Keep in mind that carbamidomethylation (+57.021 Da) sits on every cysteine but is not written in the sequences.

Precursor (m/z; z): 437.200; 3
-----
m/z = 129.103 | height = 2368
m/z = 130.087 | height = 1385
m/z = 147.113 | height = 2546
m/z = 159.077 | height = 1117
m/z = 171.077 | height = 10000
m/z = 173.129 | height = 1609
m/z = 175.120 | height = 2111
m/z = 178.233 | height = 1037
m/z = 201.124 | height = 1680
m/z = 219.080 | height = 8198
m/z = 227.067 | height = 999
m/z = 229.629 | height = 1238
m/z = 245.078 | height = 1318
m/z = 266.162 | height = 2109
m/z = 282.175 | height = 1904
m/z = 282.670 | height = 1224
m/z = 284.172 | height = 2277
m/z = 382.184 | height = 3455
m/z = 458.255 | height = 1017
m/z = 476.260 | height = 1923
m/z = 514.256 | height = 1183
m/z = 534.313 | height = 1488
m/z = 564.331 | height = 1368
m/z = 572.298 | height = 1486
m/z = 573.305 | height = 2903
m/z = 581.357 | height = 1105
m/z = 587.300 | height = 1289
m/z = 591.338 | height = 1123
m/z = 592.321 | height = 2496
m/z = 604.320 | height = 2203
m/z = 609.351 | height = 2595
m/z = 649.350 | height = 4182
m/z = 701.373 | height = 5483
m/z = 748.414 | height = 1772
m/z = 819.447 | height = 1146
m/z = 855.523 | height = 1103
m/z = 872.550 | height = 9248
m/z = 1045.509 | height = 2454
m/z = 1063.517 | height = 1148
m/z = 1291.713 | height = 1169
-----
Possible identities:
1. DMEDAVDHIHK (prob. 0.99)
Share of listed intensity explained: 28%
Bond coverage: 6 of 10
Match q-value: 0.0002
Protein match: Delta-1-pyrroline-5-carboxylate synthase-like (LOC113505779, A0A7E5WU82)
Residues: 511-521
Species: Trichoplusia ni
Peak annotations: a2 219.080; y1 147.113; y9-H2O 1045.509; y1-H2O 129.103; y2 284.172; y2-H2O 266.162; y6 748.414; y4 534.313; y1-NH3 130.087; y9 1063.517; y7 819.447

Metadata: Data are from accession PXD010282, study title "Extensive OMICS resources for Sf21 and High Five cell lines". The study's record names Spodoptera frugiperda and Trichoplusia ni. Conditions of this sample: strain: High Five; material: cells; extract: tryptic peptides, high pH reversed-phase prefractionated; method: MaxQuant Andromeda peak list, HCD FTMS. Digestion was done with trypsin. Where isotope peaks gave a fragment's charge, it was converted to its singly charged m/z.